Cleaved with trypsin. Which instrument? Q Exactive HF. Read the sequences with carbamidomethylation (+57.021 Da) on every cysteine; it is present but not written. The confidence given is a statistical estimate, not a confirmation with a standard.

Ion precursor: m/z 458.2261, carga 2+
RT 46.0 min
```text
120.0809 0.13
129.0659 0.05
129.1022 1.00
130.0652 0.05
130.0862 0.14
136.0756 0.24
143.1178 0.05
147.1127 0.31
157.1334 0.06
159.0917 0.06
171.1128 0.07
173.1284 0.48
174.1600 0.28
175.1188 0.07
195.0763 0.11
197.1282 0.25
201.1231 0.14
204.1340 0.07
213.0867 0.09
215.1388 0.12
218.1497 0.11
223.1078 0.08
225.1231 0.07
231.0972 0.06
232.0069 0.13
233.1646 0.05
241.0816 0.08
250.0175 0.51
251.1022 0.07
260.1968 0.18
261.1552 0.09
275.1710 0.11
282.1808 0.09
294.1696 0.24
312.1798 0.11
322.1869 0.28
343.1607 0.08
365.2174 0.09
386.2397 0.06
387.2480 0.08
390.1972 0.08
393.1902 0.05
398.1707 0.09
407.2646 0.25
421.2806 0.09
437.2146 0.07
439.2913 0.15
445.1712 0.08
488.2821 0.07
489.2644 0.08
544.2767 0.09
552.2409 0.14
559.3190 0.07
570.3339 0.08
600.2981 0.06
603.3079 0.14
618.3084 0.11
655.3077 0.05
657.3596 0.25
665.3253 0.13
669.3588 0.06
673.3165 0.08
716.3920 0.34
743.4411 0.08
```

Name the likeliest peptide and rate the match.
{"EESYFLK": 0.99}

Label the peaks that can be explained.
120.0809 (immonium F); 129.1022 (y1-H2O); 130.0862 (y1-NH3); 136.0756 (immonium Y); 147.1127 (y1); 231.0972 (a2); 241.0816 (b2-H2O); 260.1968 (y2); 407.2646 (y3); 570.3339 (y4); 657.3596 (y5)

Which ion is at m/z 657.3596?
The peak at m/z 657.3596 is y5: the last 5 residues (SYFLK), charge 1+.

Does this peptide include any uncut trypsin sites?
Missed sites: 0.

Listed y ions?
y1, y2, y3, y4 and y5.